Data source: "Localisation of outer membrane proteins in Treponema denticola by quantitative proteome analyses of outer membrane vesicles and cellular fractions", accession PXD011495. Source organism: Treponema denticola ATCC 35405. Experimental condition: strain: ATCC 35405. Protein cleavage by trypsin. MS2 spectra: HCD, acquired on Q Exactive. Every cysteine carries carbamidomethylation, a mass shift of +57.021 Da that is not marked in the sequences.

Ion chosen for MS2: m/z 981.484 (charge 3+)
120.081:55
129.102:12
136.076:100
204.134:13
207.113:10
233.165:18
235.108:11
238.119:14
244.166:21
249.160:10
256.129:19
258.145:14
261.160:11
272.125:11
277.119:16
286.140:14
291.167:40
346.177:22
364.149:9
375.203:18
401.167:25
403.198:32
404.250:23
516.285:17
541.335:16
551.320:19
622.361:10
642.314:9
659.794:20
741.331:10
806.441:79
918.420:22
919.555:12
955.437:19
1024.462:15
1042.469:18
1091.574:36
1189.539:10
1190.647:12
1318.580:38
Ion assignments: y2 +GK (204.134) | y3 +S (291.167) | y4 +I (404.250) | y5 +F (551.320) | y6 +A (622.361) | y8 +PS (806.441) | y11 +GDI (1091.574) | y12 +V (1190.647) | b3 +N[Deamidated]GI (286.140) | b4 +D (401.167) | b9 (955.437) | b10 +S (1042.469) | b11 +F (1189.539) | b12 +E (1318.580) | b12^2 (659.794) | y1-18 (129.102) | b10-18 (1024.462) | a3 (258.145) | int SF-28 (207.113) | int FI-28 (233.165) | int SF (235.108) | int PSA-18 (238.119) | int PSA (256.129) | int FI (261.160) | int VGD (272.125) | int FE (277.119) | int SFE (364.149) | int PSAF (403.198) | int PSAFI (516.285) | int PDKDVS (642.314) | Imm-F (120.081) | Imm-Y (136.076)
Best hit: N[Deamidated]GIDPDKDVSFEYLSAVGDIPSAFISGK
Posterior probability: 0.95
Chemical formula: C132H200N30O46 | Backbone bonds with an ion: 14 of 27 | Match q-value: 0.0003 | Species: Treponema denticola | Residues whose order the peaks leave open: N1-I3, P5-V9, Y13-A16, G18-I20, P21-S22, G27-K28